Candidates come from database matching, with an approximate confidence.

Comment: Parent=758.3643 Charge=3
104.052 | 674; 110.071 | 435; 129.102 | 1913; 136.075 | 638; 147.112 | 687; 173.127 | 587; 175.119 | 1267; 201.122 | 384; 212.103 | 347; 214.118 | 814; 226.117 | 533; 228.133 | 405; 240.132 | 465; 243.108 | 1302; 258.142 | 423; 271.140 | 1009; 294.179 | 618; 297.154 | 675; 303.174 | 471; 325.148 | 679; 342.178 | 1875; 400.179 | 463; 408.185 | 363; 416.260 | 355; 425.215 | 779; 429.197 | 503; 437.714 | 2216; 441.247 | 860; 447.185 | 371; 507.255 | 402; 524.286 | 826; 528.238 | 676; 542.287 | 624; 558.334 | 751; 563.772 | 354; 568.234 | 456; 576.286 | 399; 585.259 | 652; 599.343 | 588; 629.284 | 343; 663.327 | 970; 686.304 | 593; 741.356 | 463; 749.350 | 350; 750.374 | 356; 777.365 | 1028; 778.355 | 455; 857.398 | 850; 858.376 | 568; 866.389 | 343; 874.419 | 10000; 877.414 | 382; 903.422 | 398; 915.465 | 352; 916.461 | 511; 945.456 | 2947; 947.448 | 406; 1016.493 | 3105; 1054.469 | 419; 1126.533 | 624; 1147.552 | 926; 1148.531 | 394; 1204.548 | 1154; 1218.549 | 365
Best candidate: VNGAVTPSTNQGMGAPNSC(pam)LQR
Chance of being right: 60%
Observed mass: 2272.071 Da
Peak identities: {"104.05": "immonium M", "175.12": "y1", "214.12": "b2", "226.12": "internal GAP", "228.13": "internal GAV", "243.11": "internal NGA", "271.14": "b3", "303.17": "y2", "325.15": "b4-NH3", "342.18": "b4", "400.18": "internal PSTN", "416.26": "y3", "441.25": "b5", "524.29": "b6-H2O", "528.24": "internal PSTNQ", "542.29": "b6", "585.26": "internal PSTNQG", "857.40": "y16-H2O 2+", "866.39": "y16 2+", "1016.49": "y9", "1126.53": "b12", "1147.55": "y10", "1204.55": "y11"}

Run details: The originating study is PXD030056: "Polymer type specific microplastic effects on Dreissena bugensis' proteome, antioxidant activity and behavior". The sample was taken from Dreissena rostriformis bugensis. Experimental condition: material: digestive gland. Digestion enzyme: trypsin. Spectra from Q Exactive HF-X.